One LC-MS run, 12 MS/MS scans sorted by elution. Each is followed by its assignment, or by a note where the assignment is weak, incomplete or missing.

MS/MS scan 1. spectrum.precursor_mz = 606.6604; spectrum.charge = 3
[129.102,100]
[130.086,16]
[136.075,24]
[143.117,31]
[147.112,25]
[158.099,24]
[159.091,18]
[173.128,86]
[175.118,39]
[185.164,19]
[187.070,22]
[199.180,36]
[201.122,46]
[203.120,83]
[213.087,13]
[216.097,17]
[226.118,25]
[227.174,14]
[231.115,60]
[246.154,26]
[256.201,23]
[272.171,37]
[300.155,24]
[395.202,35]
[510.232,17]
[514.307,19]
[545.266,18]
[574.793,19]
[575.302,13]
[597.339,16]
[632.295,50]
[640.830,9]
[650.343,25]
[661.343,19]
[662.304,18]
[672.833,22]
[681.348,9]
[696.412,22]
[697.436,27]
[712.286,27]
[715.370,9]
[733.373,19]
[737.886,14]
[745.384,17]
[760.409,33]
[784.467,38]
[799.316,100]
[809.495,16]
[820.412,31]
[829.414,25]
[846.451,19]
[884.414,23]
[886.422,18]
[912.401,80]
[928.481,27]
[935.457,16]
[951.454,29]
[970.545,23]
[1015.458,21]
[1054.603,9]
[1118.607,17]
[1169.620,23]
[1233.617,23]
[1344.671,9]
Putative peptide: MVILQDSGTIVM[Oxidation]NKPR
How sure: high
PTMs: oxidation on M12
Precursor mass error: +3.0 ppm
Intensity explained: 24%
Bonds covered: 9 of 15
Organism: Mytilus edulis
What each peak is: {"a(2)+": 203.120, "b(2)+": 231.115, "y(1)+": 175.118, "y(2)+": 272.171, "y(6)+": 760.409, "y(11)+": 1233.617, "y(11)-CH4SO+": 1169.620, "y(12)-NH3++": 672.833, "y(6)-CH4SO+": 696.412, "y(4)+": 514.307, "y(5)+": 661.343, "y(7)-CH4SO+": 809.495, "y(13)++": 737.886, "y(10)-CH4SO+": 1054.603, "y(12)++": 681.348}

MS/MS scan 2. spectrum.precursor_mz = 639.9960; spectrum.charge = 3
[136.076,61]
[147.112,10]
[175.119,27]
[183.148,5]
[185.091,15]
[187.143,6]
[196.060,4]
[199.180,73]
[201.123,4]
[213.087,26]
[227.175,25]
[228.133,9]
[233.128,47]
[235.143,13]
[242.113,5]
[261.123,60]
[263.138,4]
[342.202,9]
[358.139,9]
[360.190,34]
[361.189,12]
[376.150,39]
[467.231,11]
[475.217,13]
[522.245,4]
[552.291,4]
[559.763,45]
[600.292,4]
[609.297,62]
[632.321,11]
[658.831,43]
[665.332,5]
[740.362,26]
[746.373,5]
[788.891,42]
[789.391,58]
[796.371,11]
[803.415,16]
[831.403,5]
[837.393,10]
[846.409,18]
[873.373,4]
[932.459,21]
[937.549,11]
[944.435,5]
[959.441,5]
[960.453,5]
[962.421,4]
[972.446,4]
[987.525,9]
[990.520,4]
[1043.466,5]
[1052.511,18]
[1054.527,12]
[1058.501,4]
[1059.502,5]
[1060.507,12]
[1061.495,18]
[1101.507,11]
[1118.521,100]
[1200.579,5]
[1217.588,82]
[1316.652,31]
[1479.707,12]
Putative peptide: ILDPYVVGEEH[Carbamidomethyl]YTVAR
How sure: medium
What each peak is: {"y(9)+": 1118.521, "y(10)+": 1217.588, "a(2)+": 199.180, "y(10)++": 609.297, "imm(Y)": 136.076, "internal-PY": 261.123, "y(13)++ 13C": 789.391, "internal-PY-CO": 233.128, "y(9)++": 559.763, "y(11)++": 658.831, "y(13)++": 788.891, "internal-DPY": 376.150, "internal-PYV": 360.190, "y(11)+": 1316.652, "y(1)+": 175.119, "internal-DP": 213.087, "y(12)++": 740.362, "b(2)+": 227.175, "y(7)+": 932.459, "y(14)++": 846.409, "y(8)+": 1061.495, "y(6)+": 803.415, "internal-DP-CO": 185.091, "internal-DPYV": 475.217, "internal-YV-CO": 235.143, "y(12)+": 1479.707, "y(14)-H2O++": 837.393, "b(3)+": 342.202, "y(10)-H2O++": 600.292, "y(8)-H2O++": 522.245, "internal-TV": 201.123, "internal-YV": 263.138}

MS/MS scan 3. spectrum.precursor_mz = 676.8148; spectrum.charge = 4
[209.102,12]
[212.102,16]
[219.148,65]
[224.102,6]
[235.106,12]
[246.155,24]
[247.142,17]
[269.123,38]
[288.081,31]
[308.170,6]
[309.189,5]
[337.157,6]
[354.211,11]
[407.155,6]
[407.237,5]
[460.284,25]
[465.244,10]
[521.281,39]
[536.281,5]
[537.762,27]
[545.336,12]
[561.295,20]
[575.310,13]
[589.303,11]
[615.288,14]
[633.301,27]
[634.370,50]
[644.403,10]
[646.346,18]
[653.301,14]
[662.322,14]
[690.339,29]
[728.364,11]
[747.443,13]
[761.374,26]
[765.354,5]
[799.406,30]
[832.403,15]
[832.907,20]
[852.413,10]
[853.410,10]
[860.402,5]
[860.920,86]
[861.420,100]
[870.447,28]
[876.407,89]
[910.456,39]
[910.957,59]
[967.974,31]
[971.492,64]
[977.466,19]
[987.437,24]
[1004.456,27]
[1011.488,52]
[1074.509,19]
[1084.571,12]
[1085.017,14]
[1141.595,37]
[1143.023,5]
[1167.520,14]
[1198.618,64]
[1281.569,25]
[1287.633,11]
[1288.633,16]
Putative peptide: FVDGDFSDVGGYRPC[Carbamidomethyl]EQEVIKER with an M+2 precursor
How sure: fairly high
PTMs: carbamidomethylation on C15
Intensity explained: 38%
Bonds covered: 12 of 22
Organism: Mytilus edulis
What each peak is: {"y(14)++ 13C": 861.420, "y(14)++": 860.920, "a(2)+": 219.148, "y(15)++ 13C": 910.957, "y(17)++": 1011.488, "y(15)++": 910.456, "internal-DGD": 288.081, "y(16)++": 967.974, "y(13)++ 13C": 832.907, "b(2)+": 247.142, "y(10)+ 13C": 1288.633, "y(13)++": 832.403, "y(18)++": 1085.017, "y(4)+": 545.336, "y(10)+": 1287.633, "y(22)+++": 852.413, "y(5)+": 644.403, "internal-GDFS": 407.155, "y(12)+++": 536.281}

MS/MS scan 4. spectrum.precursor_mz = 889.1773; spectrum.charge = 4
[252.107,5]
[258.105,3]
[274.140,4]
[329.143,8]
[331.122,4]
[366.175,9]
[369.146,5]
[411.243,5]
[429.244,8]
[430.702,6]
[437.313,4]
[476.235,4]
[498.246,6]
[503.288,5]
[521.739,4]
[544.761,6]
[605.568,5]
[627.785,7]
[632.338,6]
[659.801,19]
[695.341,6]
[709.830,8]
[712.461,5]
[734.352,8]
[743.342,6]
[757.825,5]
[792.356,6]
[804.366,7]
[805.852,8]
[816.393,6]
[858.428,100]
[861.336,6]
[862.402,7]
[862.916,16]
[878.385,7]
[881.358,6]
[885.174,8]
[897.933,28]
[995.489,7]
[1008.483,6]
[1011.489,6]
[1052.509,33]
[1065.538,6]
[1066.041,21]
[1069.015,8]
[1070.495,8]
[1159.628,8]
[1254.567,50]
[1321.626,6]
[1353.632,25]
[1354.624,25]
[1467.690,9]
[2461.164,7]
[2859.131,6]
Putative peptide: DLHNHEDKVTEVN[Deamidated]NLAEQLVSDGHPEENTIR
How sure: low
Next best: DLHNHEDKVTEVNNLAEQLVSDGHPEENTIR with an M+1 precursor [very low]; DLHNHEDKVTEVNN[Deamidated]LAEQLVSDGHPEENTIR [very low]
A deamidated peptide is hard to tell from a heavier isotope of the unmodified one.
Organism: Mytilus edulis
What each peak is, taking the likeliest candidate: {"y(7)+": 858.428, "y(11)+": 1254.567, "y(9)+": 1052.509, "y(16)++": 897.933, "y(12)+ 13C": 1354.624, "y(12)+": 1353.632, "b(11)++": 659.801, "b(3)+": 366.175, "y(19)++": 1069.015, "b(19)+++": 734.352, "internal-VN[Deamidated]N": 329.143, "b(9)-H2O+": 1070.495, "y(8)+": 995.489, "y(15)++": 862.402, "y(11)++": 627.785, "y(8)++": 498.246, "y(18)++": 1011.489, "y(5)+": 632.338, "b(9)++": 544.761, "b(7)+": 861.336, "y(4)+": 503.288, "internal-HN": 252.107, "internal-EQ": 258.105}

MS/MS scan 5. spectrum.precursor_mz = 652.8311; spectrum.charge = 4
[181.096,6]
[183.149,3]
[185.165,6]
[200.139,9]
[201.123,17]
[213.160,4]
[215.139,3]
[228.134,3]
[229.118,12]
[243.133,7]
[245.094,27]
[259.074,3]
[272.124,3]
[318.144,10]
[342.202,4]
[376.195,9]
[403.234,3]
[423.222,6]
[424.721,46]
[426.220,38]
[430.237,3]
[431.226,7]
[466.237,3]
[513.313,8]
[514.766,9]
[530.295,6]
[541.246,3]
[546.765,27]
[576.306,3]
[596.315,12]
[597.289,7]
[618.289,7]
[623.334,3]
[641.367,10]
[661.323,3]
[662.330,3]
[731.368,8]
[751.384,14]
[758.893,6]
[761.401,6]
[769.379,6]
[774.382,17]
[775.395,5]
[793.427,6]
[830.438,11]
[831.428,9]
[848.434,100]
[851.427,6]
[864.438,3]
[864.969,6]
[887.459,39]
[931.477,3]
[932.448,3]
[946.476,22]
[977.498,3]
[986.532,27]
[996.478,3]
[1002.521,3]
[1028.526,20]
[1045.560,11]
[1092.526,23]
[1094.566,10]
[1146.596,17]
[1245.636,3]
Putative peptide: GVGDKPGYLVIEWTPM[Oxidation]PPIDHGGR with an M+1 precursor
How sure: fairly high
PTMs: oxidation on M16
Intensity explained: 68%
Bonds covered: 10 of 23
What each peak is: {"y(8)+": 848.434, "y(8)++": 424.721, "b(9)+": 887.459, "y(4)+": 426.220, "y(10)++": 546.765, "b(10)+": 986.532, "internal-PM[Oxidation]": 245.094, "y(10)+": 1092.526, "y(10)-CH4SO+": 1028.526, "b(8)+": 774.382, "internal-ID-CO": 201.123, "y(7)+": 751.384, "internal-ID": 229.118, "internal-PGY": 318.144, "y(7)++": 376.195, "y(10)-CH4SO++": 514.766, "internal-IE": 243.133, "y(11)++": 597.289, "internal-PGYL": 431.226, "internal-PGYLV": 530.295, "internal-PPID": 423.222, "internal-LV-CO": 185.165, "internal-LV": 213.160, "internal-VIE": 342.202, "y(5)+": 541.246, "internal-VGD": 272.124, "y(9)-CH4SO+": 931.477, "internal-IE-CO": 215.139, "b(18)++": 977.498}

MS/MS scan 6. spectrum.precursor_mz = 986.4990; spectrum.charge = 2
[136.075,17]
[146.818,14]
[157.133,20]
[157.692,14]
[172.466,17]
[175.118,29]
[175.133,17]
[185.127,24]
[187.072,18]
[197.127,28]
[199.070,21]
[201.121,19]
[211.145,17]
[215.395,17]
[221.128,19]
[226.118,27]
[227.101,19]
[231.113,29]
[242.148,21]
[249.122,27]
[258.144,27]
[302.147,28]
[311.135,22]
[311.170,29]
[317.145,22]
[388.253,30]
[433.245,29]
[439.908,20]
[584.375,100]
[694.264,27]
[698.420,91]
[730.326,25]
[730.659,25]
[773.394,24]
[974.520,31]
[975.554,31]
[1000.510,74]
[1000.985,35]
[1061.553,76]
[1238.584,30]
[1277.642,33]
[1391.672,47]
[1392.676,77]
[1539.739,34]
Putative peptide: LAFTFNSESFENPVLQK with an M+1 precursor
How sure: high
PTMs: none
Intensity explained: 44%
Bonds covered: 9 of 16
What each peak is: {"y(5)+": 584.375, "y(6)+": 698.420, "y(12)+ 13C": 1392.676, "y(9)+": 1061.553, "y(12)+": 1391.672, "y(11)+": 1277.642, "y(8)+": 974.520, "y(3)+": 388.253, "b(4)+": 433.245, "internal-NPV": 311.170, "y(2)-NH3+": 258.144, "b(2)+": 185.127, "a(2)+": 157.133}

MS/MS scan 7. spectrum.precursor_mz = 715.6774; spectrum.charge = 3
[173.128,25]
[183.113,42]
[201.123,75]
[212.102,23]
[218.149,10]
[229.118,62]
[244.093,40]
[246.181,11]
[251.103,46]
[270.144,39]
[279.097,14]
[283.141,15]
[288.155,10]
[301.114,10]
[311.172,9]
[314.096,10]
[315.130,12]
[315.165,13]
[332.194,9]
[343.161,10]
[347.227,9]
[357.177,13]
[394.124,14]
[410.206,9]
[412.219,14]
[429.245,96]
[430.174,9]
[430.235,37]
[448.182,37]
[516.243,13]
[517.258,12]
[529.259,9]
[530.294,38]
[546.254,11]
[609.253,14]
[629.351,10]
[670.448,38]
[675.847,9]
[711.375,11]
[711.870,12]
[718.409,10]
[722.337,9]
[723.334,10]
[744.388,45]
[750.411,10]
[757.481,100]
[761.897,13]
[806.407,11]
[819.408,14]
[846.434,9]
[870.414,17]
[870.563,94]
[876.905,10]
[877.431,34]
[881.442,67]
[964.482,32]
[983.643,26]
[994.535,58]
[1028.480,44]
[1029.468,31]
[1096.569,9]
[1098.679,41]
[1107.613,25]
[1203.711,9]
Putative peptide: LDYDDTANELLHDVTPNAK with an M+1 precursor
How sure: high
PTMs: none
Intensity explained: 38%
Bonds covered: 14 of 18
What each peak is: {"y(4)+": 429.245, "a(2)+": 201.123, "y(8)+": 881.442, "b(2)+": 229.118, "y(9)+": 994.535, "y(7)+": 744.388, "y(5)+": 530.294, "y(10)+": 1107.613, "internal-PNA": 283.141, "y(15)++": 819.408, "y(4)-NH3+": 412.219, "internal-DYD": 394.124, "internal-NEL": 357.177, "y(14)++": 761.897, "y(3)-NH3+": 315.165, "internal-ANE": 315.130, "y(13)++": 711.375, "y(6)+": 629.351, "y(2)+": 218.149, "y(3)+": 332.194, "y(12)++": 675.847}

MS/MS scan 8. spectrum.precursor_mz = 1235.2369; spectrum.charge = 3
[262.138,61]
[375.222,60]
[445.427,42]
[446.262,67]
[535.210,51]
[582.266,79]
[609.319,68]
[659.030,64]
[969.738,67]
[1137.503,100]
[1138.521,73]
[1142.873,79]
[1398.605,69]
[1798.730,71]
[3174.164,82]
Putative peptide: YDFRPSGQWPYGNNDAAAEIHDFNTGVAYAIDK with an M+1 precursor
How sure: low
Next best: YDFRPSGQWPYGNN[Deamidated]DAAAEIHDFNTGVAYAIDK [very low]; YDFRPSGQWPYGN[Deamidated]NDAAAEIHDFNTGVAYAIDK [very low]
A deamidated peptide is hard to tell from a heavier isotope of the unmodified one.
What each peak is, taking the likeliest candidate: {"b(9)+": 1137.503, "b(4)+": 582.266, "y(5)+": 609.319, "y(4)+": 446.262, "y(2)+": 262.138, "y(3)+": 375.222}

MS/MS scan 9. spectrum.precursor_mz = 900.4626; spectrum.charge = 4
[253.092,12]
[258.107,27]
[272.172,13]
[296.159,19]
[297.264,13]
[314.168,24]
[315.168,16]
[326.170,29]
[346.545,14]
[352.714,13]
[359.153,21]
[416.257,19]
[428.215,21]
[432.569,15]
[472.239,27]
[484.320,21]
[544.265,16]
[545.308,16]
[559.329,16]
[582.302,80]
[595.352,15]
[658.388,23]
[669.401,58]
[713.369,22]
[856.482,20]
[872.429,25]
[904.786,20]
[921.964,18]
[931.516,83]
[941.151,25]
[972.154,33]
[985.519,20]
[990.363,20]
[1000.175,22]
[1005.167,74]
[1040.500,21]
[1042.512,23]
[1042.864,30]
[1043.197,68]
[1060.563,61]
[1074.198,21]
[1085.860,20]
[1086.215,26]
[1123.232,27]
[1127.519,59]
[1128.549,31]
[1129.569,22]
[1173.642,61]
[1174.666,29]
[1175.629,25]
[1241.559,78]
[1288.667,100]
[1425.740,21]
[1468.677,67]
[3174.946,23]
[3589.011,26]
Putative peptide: LTEQITSLTEDRENLLTSQHDLESSVLELQR with an M+1 precursor
How sure: fairly high
PTMs: none
Intensity explained: 42%
Bonds covered: 13 of 30
What each peak is: {"y(11)+": 1288.667, "y(8)+": 931.516, "y(26)+++": 1005.167, "y(27)+++ 13C": 1043.197, "y(10)+": 1173.642, "y(9)+": 1060.563, "y(29)+++": 1128.549, "y(27)+++": 1042.864, "b(3)-H2O+": 326.170, "b(4)+": 472.239, "b(15)++": 872.429, "y(5)+": 658.388, "y(12)++": 713.369, "y(12)+": 1425.740, "internal-TEQ": 359.153, "y(23)+++": 904.786, "y(3)+": 416.257, "y(4)+": 545.308}

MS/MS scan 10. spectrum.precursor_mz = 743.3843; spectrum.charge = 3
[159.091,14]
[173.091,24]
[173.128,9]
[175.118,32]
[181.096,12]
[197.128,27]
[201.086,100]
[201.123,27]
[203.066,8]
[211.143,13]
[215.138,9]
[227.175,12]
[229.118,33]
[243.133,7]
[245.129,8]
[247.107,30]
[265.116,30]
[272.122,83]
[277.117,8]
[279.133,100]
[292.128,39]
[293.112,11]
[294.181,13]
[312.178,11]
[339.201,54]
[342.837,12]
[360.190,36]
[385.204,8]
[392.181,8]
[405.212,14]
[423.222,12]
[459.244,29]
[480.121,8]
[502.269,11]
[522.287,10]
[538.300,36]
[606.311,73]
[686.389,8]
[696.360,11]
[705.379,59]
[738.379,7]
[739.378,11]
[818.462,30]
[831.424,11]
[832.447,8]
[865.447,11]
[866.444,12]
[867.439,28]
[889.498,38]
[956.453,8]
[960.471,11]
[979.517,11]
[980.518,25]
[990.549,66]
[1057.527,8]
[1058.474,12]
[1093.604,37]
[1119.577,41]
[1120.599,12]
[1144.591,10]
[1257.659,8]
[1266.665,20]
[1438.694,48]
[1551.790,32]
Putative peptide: AEALYQLGDFETALVFFHR with an M+1 precursor
How sure: fairly high
PTMs: none
Intensity explained: 49%
Bonds covered: 15 of 18
What each peak is: {"b(2)+": 201.086, "b(3)+": 272.122, "y(4)+": 606.311, "y(8)+": 990.549, "y(5)+": 705.379, "y(12)+": 1438.694, "y(9)+": 1119.577, "internal-YQ": 292.128, "y(7)+": 889.498, "y(13)+": 1551.790, "y(1)+": 175.118, "y(6)+": 818.462, "y(3)+": 459.244, "a(2)+": 173.091, "y(10)+": 1266.665, "internal-LYQ": 405.212, "y(14)-H2O++": 831.424, "y(2)+": 312.178, "internal-FE": 277.117, "b(4)+": 385.204}

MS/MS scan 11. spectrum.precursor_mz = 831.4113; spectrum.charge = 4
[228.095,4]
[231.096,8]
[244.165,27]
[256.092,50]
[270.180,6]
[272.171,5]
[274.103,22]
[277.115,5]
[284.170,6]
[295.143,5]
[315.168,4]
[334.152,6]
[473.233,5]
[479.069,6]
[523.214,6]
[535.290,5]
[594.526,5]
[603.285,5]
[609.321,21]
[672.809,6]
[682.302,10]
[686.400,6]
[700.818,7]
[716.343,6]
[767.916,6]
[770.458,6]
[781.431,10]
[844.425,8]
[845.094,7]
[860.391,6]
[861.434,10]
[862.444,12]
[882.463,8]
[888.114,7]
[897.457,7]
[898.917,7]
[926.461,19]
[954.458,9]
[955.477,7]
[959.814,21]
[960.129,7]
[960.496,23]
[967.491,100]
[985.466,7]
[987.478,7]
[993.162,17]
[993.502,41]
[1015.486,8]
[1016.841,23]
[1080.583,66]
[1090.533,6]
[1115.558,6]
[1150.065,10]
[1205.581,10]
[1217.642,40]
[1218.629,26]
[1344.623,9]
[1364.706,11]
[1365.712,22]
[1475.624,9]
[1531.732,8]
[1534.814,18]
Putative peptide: DSAATTDEERQNLQEVGLFHLGEFVNVFR with an M+1 precursor
How sure: fairly high
PTMs: none
Intensity explained: 55%
Bonds covered: 10 of 28
Organism: Mytilus edulis
What each peak is: {"y(8)+": 967.491, "y(9)+": 1080.583, "b(3)-H2O+": 256.092, "y(25)+++ 13C": 993.502, "y(10)+": 1217.642, "y(26)+++": 1016.841, "b(3)+": 274.103, "y(11)+ 13C": 1365.712, "y(10)++": 609.321, "y(13)+": 1534.814, "y(25)+++": 993.162, "y(11)+": 1364.706, "y(6)+": 781.431, "b(24)++": 1344.623, "y(13)++": 767.916, "internal-VGL": 270.180, "y(4)+": 535.290, "internal-EF": 277.115}

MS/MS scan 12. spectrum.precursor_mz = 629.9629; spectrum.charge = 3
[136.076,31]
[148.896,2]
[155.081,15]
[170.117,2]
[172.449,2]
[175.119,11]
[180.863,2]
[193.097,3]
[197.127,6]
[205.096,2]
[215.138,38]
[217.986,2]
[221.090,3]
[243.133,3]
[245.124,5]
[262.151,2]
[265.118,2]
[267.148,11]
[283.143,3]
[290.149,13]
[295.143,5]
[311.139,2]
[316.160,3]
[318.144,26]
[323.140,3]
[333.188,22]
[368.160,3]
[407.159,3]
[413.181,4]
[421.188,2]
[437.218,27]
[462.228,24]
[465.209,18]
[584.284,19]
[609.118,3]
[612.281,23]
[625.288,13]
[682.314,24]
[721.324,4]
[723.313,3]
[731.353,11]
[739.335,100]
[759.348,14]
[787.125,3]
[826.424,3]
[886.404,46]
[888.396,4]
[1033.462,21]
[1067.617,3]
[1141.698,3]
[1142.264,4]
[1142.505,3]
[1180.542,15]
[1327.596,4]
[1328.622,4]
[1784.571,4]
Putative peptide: EIPGYFFFFGGYEASR with an M+1 precursor
How sure: high
PTMs: none
Intensity explained: 78%
Bonds covered: 12 of 15
Organism: Mytilus edulis
What each peak is: {"y(7)+": 739.335, "y(8)+": 886.404, "a(2)+": 215.138, "imm(Y)": 136.076, "internal-PGY": 318.144, "y(4)+": 462.228, "y(6)+": 682.314, "internal-PGYFF": 612.281, "y(3)+": 333.188, "y(9)+": 1033.462, "internal-PGYF": 465.209, "internal-PG": 155.081, "y(10)+": 1180.542, "internal-PGYFFF": 759.348, "y(5)+": 625.288, "y(1)+": 175.119, "internal-FF-CO": 267.148, "internal-FF": 295.143, "y(2)-NH3+": 245.124, "y(11)+": 1327.596, "y(7)-H2O+": 721.324, "b(2)+": 243.133, "internal-YF-CO": 283.143, "internal-GY-CO": 193.097, "y(3)-NH3+": 316.160, "internal-GYF": 368.160, "internal-GY": 221.090, "internal-YF": 311.139, "internal-FG": 205.096, "y(2)+": 262.151}

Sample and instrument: Taxonomy: Mytilus edulis. The sample: material: digestive gland mitochondria; extract: phosphoprotein enrichment; treatment: hypoxia-reoxygenation (10 min anoxia, 15 min reoxygenation). The enzyme used for digestion was trypsin. Tandem mass spectra were obtained on Q Exactive.